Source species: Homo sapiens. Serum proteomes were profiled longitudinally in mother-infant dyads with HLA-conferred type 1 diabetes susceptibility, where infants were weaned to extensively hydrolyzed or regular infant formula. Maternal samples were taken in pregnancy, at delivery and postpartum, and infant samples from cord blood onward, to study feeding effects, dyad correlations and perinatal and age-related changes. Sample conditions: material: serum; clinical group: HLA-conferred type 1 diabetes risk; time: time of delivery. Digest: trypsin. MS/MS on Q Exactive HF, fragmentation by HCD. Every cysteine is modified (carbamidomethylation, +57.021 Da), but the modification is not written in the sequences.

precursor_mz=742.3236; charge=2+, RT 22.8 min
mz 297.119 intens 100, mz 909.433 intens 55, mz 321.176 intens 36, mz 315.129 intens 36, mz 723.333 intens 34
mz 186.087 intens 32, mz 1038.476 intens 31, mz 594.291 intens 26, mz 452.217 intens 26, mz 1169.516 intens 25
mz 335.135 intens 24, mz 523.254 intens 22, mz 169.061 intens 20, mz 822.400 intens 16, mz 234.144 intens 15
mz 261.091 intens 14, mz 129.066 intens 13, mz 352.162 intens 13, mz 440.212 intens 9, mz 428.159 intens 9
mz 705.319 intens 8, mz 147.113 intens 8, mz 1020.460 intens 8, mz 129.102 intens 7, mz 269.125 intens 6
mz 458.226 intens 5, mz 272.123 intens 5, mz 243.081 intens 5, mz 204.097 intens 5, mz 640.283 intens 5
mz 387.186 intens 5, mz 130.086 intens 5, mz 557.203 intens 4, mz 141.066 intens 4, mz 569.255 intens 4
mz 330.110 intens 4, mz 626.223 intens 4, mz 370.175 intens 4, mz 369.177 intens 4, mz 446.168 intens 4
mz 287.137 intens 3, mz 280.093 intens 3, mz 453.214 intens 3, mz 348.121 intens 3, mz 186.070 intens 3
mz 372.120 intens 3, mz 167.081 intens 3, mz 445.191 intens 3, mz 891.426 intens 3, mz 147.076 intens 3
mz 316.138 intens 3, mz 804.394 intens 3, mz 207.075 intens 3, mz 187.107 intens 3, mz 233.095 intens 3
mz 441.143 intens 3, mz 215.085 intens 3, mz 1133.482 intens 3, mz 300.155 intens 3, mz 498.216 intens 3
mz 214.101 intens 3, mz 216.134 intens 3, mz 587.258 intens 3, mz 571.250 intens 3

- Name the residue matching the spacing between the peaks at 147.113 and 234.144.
  The gap comes to 87.031. The residue that fits is serine (S), residue mass 87.032.

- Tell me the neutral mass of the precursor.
  Take the m/z, subtract 1.00728, multiply what remains by 2, and you get 1482.633 Da.

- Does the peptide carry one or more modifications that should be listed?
  No modifications to list.

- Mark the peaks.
  y1 +K 147.113 | y2 +S 234.144 | y3 +S 321.176 | y4 +M 452.217 | y5 +A 523.254 | y6 +A 594.291 | y7 +E 723.333 | y8 +V 822.400 | y9 +S 909.433 | y10 +E 1038.476 | y11 +M 1169.516 | b3 +EGQ 315.129 | b4 +M 446.168 | y1-18 129.102 | y1-17 130.086 | y2-18 216.134 | y7-18 705.319 | y8-18 804.394 | y9-18 891.426 | y10-18 1020.460 | y12-18(2+) 640.283 | b2-18 169.061 | b3-18 297.119 | b4-18 428.159 | b5-18 557.203 | a3 287.137 | internal-GQ 186.087 | internal-SV 187.107 | internal-ME-28 233.095 | internal-ME-18 243.081 | internal-ME 261.091 | internal-EAA 272.123 | internal-VEA 300.155 | internal-MES-18 330.110 | internal-MES 348.121 | internal-SVEA 387.186 | internal-ESVE 445.191

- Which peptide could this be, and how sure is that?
  EGQMESVEAAMSSK
Certainty: 99%

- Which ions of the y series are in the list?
  y1, y2, y3, y4, y5, y6, y7, y8, y9, y10 and y11.

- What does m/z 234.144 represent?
  Peak at m/z 234.144, assigned y2: the last 2 residues (SK), charge 1+.

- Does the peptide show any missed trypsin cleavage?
  No, none.

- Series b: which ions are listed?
  b3 and b4.